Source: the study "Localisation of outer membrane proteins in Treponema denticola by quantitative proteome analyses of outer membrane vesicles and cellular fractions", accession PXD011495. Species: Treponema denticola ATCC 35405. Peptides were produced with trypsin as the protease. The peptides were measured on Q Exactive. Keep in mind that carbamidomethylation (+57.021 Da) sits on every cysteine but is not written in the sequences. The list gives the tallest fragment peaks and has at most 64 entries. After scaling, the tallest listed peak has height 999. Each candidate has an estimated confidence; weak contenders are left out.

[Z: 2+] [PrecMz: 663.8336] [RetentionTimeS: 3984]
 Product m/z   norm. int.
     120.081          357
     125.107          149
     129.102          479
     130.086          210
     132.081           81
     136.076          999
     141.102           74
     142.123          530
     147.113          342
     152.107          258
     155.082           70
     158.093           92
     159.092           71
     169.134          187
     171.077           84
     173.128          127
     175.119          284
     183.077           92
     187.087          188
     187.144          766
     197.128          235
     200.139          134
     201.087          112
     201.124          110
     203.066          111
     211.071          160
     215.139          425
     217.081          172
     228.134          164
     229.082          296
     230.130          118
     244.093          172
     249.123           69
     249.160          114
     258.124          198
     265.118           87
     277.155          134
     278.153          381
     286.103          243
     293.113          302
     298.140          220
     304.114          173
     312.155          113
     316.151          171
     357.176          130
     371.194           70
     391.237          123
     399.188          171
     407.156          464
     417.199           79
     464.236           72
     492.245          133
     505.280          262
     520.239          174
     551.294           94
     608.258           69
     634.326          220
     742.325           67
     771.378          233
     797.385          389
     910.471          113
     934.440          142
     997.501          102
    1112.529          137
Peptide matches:
* LTDSLYENIMK	99%
Cleavages seen: 9 of 10 | Taxon: Treponema denticola | Measured neutral mass: 1325.653 Da
Peak labels:
y1-H2O 129.102
y1-NH3 130.086
imm. Y 136.076
y1 147.113
a2 187.144
b2-H2O 197.128
b2 215.139
y2 278.153
internal TDS-H2O 286.103
internal DSL-H2O 298.140
internal TDS 304.114
b3-H2O 312.155
internal DSL 316.151
internal ENI 357.176
y3 391.237
b4-H2O 399.188
internal YEN 407.156
b4 417.199
y4 505.280
internal LYEN 520.239
y5 634.326
y6 797.385
y7 910.471
y8 997.501
y9 1112.529